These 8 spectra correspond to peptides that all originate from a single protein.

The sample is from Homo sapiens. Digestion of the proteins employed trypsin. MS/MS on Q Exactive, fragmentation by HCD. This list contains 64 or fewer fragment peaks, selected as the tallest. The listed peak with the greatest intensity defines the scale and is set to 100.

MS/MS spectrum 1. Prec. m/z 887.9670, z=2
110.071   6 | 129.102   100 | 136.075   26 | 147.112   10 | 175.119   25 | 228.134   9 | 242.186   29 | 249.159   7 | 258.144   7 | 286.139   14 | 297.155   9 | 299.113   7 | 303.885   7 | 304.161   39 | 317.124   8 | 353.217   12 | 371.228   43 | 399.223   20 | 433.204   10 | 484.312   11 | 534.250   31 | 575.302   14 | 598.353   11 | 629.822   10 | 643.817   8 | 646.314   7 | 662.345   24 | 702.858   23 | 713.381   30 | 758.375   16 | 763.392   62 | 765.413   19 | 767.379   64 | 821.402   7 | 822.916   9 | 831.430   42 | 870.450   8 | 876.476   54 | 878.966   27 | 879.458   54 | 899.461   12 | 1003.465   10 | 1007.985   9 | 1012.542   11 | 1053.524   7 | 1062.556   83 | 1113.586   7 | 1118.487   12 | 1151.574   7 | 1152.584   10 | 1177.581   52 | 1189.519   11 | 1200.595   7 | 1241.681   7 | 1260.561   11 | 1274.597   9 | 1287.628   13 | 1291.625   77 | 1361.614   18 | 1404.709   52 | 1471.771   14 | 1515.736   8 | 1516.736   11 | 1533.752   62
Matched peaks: 1062.556 is y8, 1291.625 is y10, 767.379 is y12(2+), 763.392 is y6, 1533.752 is y12, 879.458 is parent-NH3(2+), 876.476 is y7, 1177.581 is y9, 1404.709 is y11, 371.228 is b3, 831.430 is y13(2+), 304.161 is y2, 534.250 is y4, 713.381 is b6, 242.186 is b2, 878.966 is parent-H2O(2+), 175.119 is y1, 662.345 is y5, 702.858 is y11(2+), 758.375 is y12-H2O(2+), 1471.771 is b12, 353.217 is b3-H2O, 899.461 is b7, 484.312 is b4, 1012.542 is b8, 1516.736 is y12-NH3, 598.353 is b5, 433.204 is y3, 228.134 is LN internal, 1274.597 is y10-NH3, 822.916 is y13-NH3(2+), 1515.736 is y12-H2O, 1241.681 is b10, 258.144 is KE internal, 646.314 is y10(2+), 1113.586 is b9
Shortlist:
1) LKELNDWLTKTEER, 99%

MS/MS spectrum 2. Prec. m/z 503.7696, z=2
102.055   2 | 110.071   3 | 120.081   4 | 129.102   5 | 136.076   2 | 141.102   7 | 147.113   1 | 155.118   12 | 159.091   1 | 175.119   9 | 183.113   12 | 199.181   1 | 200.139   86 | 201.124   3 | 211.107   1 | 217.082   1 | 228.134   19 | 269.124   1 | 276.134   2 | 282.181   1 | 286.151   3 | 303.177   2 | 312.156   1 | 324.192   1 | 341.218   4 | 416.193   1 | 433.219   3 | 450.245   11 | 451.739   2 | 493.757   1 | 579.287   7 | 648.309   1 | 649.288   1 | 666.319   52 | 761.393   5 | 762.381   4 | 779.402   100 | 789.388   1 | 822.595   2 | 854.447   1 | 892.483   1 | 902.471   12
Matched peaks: 779.402 is y6, 200.139 is a2, 666.319 is y5, 228.134 is b2, 183.113 is LS-H2O internal, 450.245 is y3, 175.119 is y1, 579.287 is y4, 761.393 is y6-H2O, 120.081 is imm F, 341.218 is b3, 762.381 is y6-NH3, 286.151 is y2-NH3, 433.219 is y3-NH3, 201.124 is LS internal, 303.177 is y2, 276.134 is FQ internal, 102.055 is imm E, 649.288 is y5-NH3, 217.082 is SE internal, 211.107 is b2-NH3, 648.309 is y5-H2O, 324.192 is b3-NH3, 892.483 is y7
Shortlist:
1) NILSEFQR, 99%

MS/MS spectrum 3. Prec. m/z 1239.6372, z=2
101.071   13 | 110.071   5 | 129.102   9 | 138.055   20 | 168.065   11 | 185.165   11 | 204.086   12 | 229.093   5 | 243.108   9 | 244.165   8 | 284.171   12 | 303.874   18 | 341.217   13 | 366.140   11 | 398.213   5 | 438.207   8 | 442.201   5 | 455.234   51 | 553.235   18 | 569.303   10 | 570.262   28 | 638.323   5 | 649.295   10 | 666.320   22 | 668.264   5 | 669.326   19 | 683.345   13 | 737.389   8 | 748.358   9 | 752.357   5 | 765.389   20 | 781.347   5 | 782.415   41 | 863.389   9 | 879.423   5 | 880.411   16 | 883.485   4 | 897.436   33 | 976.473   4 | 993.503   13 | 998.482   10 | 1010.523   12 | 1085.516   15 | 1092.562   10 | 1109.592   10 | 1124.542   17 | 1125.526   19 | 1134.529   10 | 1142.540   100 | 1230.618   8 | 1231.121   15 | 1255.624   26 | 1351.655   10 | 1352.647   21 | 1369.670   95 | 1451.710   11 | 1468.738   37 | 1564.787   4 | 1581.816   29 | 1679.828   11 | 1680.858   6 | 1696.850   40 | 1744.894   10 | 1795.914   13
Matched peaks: 1142.540 is y11, 1369.670 is y13, 455.234 is y4, 782.415 is b7, 1696.850 is b16, 1468.738 is y14, 897.436 is b8, 1581.816 is b15, 570.262 is y5, 1255.624 is y12, 666.320 is b6-NH3, 1352.647 is y13-NH3, 765.389 is b7-NH3, 669.326 is y6, 553.235 is y5-NH3, 880.411 is b8-NH3, 1231.121 is parent-NH3(2+), 1085.516 is y10, 101.071 is imm Q, 683.345 is b6, 993.503 is b9-NH3, 341.217 is b3, 1795.914 is y17, 284.171 is y2, 1010.523 is b9, 1679.828 is b16-NH3, 1451.710 is y14-NH3, 185.165 is a2, 1351.655 is y13-H2O, 1092.562 is b10-NH3, 998.482 is y9, 1109.592 is b10, 569.303 is b5, 129.102 is y1-H2O, 243.108 is QN internal, 1230.618 is parent-H2O(2+), 438.207 is y4-NH3, 442.201 is NNNV internal, 110.071 is imm H, 229.093 is NN internal, 398.213 is y3, 879.423 is b8-H2O, 1564.787 is b15-NH3
Shortlist:
1) VLQNNNVDLVNIGSTDIVDGNHK, 99%

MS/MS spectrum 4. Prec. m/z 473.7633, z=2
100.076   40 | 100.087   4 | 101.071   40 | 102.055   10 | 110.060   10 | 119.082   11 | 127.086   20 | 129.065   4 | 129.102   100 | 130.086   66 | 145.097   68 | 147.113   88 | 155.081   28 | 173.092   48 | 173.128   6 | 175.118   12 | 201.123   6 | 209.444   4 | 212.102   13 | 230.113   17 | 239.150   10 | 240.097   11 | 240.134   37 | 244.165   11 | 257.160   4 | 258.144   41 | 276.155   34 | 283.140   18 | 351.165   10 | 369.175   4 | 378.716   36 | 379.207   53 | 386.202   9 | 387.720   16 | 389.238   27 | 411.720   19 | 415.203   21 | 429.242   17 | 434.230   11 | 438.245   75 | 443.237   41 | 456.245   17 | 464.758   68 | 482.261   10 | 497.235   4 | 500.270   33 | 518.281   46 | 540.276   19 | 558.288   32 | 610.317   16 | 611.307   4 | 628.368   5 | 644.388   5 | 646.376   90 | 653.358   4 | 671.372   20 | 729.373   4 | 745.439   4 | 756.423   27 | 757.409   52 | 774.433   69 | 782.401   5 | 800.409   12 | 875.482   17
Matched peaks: 129.102 is y1-H2O, 646.376 is y5, 147.113 is y1, 438.245 is y7(2+), 774.433 is y6, 145.097 is a2, 464.758 is parent-H2O(2+), 130.086 is y1-NH3, 379.207 is y6-NH3(2+), 757.409 is y6-NH3, 173.092 is b2, 518.281 is y4, 258.144 is y2-H2O, 101.071 is imm Q, 378.716 is y6-H2O(2+), 276.155 is y2, 500.270 is y4-H2O, 558.288 is b5, 155.081 is b2-H2O, 756.423 is y6-H2O, 389.238 is y3, 671.372 is b6, 540.276 is b5-H2O, 283.140 is b3-H2O, 230.113 is TQ internal, 875.482 is y7, 429.242 is b4, 387.720 is y6(2+), 212.102 is TQ-H2O internal, 800.409 is b7, 102.055 is imm E, 386.202 is QKE internal, 628.368 is y5-H2O, 782.401 is b7-H2O, 653.358 is b6-H2O, 257.160 is QK internal
Shortlist:
1) ATQKEIEK, 99%

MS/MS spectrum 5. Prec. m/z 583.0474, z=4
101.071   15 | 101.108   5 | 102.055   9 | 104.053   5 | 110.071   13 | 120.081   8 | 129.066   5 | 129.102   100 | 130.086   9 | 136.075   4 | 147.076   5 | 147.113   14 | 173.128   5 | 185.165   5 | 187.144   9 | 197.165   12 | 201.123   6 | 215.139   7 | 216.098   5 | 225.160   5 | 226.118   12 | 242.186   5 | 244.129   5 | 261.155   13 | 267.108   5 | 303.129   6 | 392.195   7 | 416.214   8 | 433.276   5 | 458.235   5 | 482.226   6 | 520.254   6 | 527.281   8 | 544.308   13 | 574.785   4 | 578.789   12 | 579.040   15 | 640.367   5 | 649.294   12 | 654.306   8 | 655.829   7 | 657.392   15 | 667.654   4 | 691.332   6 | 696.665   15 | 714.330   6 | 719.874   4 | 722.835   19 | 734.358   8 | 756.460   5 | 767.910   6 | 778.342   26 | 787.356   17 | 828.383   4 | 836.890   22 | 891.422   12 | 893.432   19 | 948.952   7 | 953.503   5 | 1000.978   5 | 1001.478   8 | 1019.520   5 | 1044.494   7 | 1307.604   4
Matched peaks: 129.102 is y1-H2O, 778.342 is y6, 836.890 is y13(2+), 722.835 is y11(2+), 893.432 is y14(2+), 787.356 is y12(2+), 579.040 is parent-NH3(4+) M+1, 696.665 is y17(3+), 101.071 is imm Q, 657.392 is b6, 147.113 is y1, 110.071 is imm H, 544.308 is b5, 261.155 is y2, 578.789 is parent-NH3(4+), 649.294 is y5, 891.422 is y7, 130.086 is y1-NH3, 102.055 is imm E, 527.281 is b5-NH3, 734.358 is y18(3+), 1001.478 is y16(2+) M+1, 654.306 is y10(2+), 416.214 is LSSQ internal, 655.829 is b11(2+), 392.195 is y3, 948.952 is y15-NH3(2+), 1044.494 is y17(2+), 303.129 is SSQ internal, 482.226 is y11(3+), 520.254 is y4, 201.123 is LS internal, 767.910 is b13-NH3(2+), 267.108 is EH internal, 216.098 is SQ internal, 104.053 is imm M, 244.129 is y2-NH3, 640.367 is b6-NH3, 242.186 is b2, 756.460 is b7, 173.128 is LS-CO internal, 225.160 is b2-NH3, 1019.520 is y8, 1000.978 is y16(2+), 101.108 is a1, 667.654 is y16(3+), 719.874 is b12(2+), 828.383 is y13-NH3(2+), 1307.604 is y10
Shortlist:
1) KLSSQLVEHC[+57.0215]QKLEEQMNK, 99%

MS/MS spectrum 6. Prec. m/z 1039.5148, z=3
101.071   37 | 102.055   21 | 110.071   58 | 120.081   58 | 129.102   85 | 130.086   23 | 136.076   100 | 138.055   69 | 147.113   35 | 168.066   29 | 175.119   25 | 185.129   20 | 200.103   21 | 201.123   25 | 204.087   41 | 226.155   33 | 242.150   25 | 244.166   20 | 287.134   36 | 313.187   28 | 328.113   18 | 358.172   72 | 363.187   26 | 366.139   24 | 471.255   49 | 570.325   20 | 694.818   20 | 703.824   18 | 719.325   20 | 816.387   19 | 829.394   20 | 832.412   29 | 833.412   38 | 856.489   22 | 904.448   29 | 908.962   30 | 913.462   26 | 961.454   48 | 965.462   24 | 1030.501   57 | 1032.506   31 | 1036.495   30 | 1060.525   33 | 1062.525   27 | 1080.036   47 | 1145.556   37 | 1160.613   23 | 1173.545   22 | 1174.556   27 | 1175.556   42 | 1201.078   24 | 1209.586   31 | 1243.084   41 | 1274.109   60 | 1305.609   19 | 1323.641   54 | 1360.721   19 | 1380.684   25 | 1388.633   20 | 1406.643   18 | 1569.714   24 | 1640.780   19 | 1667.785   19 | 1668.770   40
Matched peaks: 358.172 is b4, 1274.109 is y23(2+), 1030.501 is y19(2+), 1323.641 is y24(2+), 471.255 is b5, 1080.036 is y20(2+), 833.412 is y7, 1145.556 is y21(2+), 101.071 is imm Q, 287.134 is b3, 1032.506 is y9, 1209.586 is y22(2+), 908.962 is y17(2+), 904.448 is y8, 313.187 is QAL internal, 175.119 is y1, 1201.078 is y22-NH3(2+), 102.055 is imm E, 570.325 is b6, 1360.721 is y12, 816.387 is y7-NH3
Shortlist:
1) SAQALVEQMVNEGVNADSIKQASEQLNSR, 99%

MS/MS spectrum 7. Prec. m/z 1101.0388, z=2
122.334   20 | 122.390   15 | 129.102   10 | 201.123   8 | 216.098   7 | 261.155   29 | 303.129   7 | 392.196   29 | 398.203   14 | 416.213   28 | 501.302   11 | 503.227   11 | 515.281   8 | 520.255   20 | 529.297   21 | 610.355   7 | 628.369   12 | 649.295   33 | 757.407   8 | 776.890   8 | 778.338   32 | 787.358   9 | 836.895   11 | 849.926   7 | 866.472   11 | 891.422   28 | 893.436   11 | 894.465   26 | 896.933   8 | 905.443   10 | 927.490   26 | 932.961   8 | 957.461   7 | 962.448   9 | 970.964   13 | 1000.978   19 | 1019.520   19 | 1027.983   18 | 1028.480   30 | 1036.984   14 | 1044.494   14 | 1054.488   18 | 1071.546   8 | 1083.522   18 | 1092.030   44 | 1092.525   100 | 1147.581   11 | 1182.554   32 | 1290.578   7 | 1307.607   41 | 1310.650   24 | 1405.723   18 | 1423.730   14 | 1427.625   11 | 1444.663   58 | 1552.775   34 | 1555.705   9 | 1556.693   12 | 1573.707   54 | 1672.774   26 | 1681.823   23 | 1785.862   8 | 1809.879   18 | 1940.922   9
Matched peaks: 1092.525 is parent-NH3(2+), 1444.663 is y11, 1573.707 is y12, 1092.030 is parent-H2O(2+), 1307.607 is y10, 1552.775 is b13, 649.295 is y5, 778.338 is y6, 1182.554 is b10, 1028.480 is b17(2+) M+1, 261.155 is y2, 392.196 is y3, 416.213 is b4, 891.422 is y7, 894.465 is b8, 1672.774 is y13, 1310.650 is b11, 1681.823 is b14, 529.297 is b5, 520.255 is y4, 1000.978 is y16(2+), 1019.520 is y8, 1809.879 is b15, 1054.488 is b9, 1027.983 is b17(2+), 1405.723 is b12-H2O, 1423.730 is b12, 1044.494 is y17(2+), 398.203 is b4-H2O, 970.964 is b16(2+), 1556.693 is y12-NH3, 628.369 is b6, 893.436 is y14(2+), 1427.625 is y11-NH3, 866.472 is a8, 836.895 is y13(2+), 503.227 is y4-NH3, 501.302 is a5, 1147.581 is y9, 129.102 is y1-H2O, 905.443 is b15(2+), 1940.922 is b16, 1555.705 is y12-H2O, 787.358 is y12(2+), 962.448 is b16-NH3(2+), 201.123 is b2, 1785.862 is y14, 776.890 is b13(2+), 757.407 is b7, 896.933 is b15-NH3(2+), 957.461 is y15(2+), 1290.578 is y10-NH3, 303.129 is SSQ internal, 610.355 is b6-H2O, 216.098 is SQ internal
Shortlist:
1) LSSQLVEHC[+57.0215]QKLEEQMNK, 99%

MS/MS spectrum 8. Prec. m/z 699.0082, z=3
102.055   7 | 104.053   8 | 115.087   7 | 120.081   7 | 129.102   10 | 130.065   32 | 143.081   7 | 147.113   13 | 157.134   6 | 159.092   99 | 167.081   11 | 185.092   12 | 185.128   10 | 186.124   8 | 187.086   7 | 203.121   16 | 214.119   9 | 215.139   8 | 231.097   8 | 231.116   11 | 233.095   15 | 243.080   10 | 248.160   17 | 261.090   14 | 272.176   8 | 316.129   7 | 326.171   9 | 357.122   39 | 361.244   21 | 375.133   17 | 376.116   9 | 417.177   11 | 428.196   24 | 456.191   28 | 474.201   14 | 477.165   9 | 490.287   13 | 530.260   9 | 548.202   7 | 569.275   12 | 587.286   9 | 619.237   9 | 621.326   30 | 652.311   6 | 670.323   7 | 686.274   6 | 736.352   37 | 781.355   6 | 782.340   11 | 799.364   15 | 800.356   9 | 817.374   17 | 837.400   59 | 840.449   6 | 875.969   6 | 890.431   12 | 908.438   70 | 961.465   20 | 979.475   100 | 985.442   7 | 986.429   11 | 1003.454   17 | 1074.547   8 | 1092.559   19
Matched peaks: 979.475 is y9, 159.092 is imm W, 908.438 is y8, 837.400 is y7, 357.122 is b3-H2O, 736.352 is y6, 621.326 is y5, 456.191 is b4-H2O, 361.244 is y3, 961.465 is y9-H2O, 1092.559 is y10, 248.160 is y2, 375.133 is b3, 817.374 is b7, 1003.454 is b8, 799.364 is b7-H2O, 233.095 is a2, 261.090 is b2, 474.201 is b4, 490.287 is y4, 147.113 is y1, 890.431 is y8-H2O, 569.275 is b5-H2O, 986.429 is b8-NH3, 417.177 is TEW internal, 243.080 is b2-H2O, 185.128 is LA internal, 129.102 is y1-H2O, 800.356 is b7-NH3, 477.165 is TDME internal, 530.260 is LTEW internal, 587.286 is b5, 214.119 is NV internal, 376.116 is DME internal, 186.124 is NV-CO internal, 231.097 is TE internal, 1074.547 is y10-H2O, 215.139 is LT internal, 104.053 is imm M, 985.442 is b8-H2O, 670.323 is b6-H2O, 115.087 is AA-CO internal, 102.055 is a1, 316.129 is EW internal, 143.081 is AA internal, 157.134 is LA-CO internal
Shortlist:
1) EMNVLTEWLAATDMELTK, 99%

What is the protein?
Dystrophin (DMD, P11532).